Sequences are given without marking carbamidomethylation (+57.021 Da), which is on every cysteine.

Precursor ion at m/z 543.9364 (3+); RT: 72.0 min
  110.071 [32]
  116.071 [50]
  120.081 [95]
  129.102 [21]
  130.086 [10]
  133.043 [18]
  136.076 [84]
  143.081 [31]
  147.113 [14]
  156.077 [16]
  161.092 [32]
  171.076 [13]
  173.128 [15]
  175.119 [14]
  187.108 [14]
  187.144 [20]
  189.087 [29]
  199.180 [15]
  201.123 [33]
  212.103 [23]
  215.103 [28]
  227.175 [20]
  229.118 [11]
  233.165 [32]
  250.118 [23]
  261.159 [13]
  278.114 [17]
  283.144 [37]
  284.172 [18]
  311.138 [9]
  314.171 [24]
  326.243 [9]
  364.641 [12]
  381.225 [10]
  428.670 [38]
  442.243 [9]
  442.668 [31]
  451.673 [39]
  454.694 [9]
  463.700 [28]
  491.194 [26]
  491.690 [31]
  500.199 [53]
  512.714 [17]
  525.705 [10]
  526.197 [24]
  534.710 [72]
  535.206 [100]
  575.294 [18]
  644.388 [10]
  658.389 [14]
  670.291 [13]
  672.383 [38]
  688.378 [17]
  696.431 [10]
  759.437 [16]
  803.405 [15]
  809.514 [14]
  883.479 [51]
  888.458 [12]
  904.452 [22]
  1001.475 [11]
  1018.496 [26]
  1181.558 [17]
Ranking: {"STIFYNTDLYQHK": "99%"}
PTMs: none | Molecular formula: C75H108N18O23 | Share of listed intensity explained: 29% | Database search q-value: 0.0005 | Specificity: one end was not made by the enzyme | Stretches of unproven order: S1-T2, I3-F4, Y10-Q11
Peak labels: 147.113 [y1] | 284.172 [y2] | 575.294 [y4] | 688.378 [y5] | 803.405 [y6] | 904.452 [y7] | 1018.496 [y8] | 1181.558 [y9] | 189.087 [b2] | 129.102 [y1-H2O] | 130.086 [y1-NH3] | 1001.475 [y8-NH3] | 171.076 [b2-H2O] | 161.092 [a2] | 110.071 [H immonium] | 120.081 [F immonium] | 136.076 [Y immonium]

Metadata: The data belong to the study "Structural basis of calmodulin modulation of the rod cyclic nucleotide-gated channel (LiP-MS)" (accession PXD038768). The origin of the sample is Bos taurus. The sample: material: rod outer segment membranes. The protein sample was treated with trypsin for digestion. The instrument in this experiment was Orbitrap Exploris 480; ions were fragmented by HCD.